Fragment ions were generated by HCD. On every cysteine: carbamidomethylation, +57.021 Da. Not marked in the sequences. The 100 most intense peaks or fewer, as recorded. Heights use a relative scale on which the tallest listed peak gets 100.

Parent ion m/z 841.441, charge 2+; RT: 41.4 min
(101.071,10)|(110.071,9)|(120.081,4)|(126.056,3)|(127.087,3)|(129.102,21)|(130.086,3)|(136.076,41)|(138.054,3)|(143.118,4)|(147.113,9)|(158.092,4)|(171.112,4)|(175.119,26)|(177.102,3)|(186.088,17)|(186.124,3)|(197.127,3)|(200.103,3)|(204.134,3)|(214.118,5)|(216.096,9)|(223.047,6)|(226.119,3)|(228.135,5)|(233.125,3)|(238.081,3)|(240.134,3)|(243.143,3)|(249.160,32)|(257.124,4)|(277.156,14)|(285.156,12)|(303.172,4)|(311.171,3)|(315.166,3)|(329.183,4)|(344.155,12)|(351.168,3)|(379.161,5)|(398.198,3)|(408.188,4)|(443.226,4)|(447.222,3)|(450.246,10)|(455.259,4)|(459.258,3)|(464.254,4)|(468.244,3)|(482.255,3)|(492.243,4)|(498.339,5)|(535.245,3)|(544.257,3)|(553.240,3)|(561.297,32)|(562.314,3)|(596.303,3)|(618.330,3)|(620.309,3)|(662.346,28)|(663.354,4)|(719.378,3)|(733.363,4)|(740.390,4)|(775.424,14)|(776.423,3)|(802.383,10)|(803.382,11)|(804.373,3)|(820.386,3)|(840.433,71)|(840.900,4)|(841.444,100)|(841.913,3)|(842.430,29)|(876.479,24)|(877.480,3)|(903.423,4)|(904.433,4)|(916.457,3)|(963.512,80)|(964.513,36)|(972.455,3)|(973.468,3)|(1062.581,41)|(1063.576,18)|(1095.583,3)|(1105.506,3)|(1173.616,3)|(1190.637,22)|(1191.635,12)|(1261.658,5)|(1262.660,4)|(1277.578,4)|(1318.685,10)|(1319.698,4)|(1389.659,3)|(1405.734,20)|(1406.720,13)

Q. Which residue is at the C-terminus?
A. Residue: arginine (R).

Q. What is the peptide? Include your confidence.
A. YLSGAQVSTITPTSTR
Conf.: 0.99
Also possible: none in contention

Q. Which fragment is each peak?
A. 101.071 -> imm(Q), 136.076 -> imm(Y), 158.092 -> y1-NH3, 175.119 -> y1, 200.103 -> internal AQ, 216.096 -> internal SGA, 228.135 -> internal QV, 249.160 -> a2, 257.124 -> internal GAQ, 277.156 -> b2, 315.166 -> internal QVS, 329.183 -> internal LSGA, 344.155 -> internal SGAQ, 447.222 -> y4-NH3, 464.254 -> y4, 482.255 -> y9++, 492.243 -> b5, 561.297 -> y5, 620.309 -> b6, 662.346 -> y6, 663.354 -> y6 isotope, 719.378 -> b7, 775.424 -> y7, 776.423 -> y7 isotope, 841.444 -> parent++, 876.479 -> y8, 877.480 -> y8 isotope, 963.512 -> y9, 964.513 -> y9 isotope, 1062.581 -> y10, 1063.576 -> y10 isotope, 1173.616 -> y11-NH3, 1190.637 -> y11, 1191.635 -> y11 isotope, 1261.658 -> y12, 1262.660 -> y12 isotope, 1318.685 -> y13, 1319.698 -> y13 isotope, 1405.734 -> y14, 1406.720 -> b14

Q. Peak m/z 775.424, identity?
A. At m/z 775.424 the ion is y7, which denotes the last 7 residues (ITPTSTR), charge 1+.

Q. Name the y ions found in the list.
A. y1, y4, y5, y6, y7, y8, y9, y10, y11, y12, y13 and y14.

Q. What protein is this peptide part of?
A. Prolow-density lipoprotein receptor-related protein 1 (LRP1, Q07954), residues 213 to 228.